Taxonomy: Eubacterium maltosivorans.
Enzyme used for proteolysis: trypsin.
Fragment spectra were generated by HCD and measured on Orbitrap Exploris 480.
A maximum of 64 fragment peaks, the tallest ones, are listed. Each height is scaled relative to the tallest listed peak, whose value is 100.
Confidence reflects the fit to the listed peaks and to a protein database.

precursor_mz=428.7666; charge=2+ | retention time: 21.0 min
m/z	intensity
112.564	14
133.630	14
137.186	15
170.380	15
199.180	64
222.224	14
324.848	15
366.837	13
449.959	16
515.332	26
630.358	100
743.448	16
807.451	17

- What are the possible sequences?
  LIDVLQR (prob. 95%)

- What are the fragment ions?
  - a2, 199.180
- y4, 515.332
- y5, 630.358
- y6, 743.448

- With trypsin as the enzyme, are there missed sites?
  None present.

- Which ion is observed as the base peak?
  m/z 630.358 is due to y5, that is, the last 5 residues (DVLQR), charge 1+.

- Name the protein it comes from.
  UvrABC system protein A (uvrA, A0A4V1GLW6), residues 865 to 871.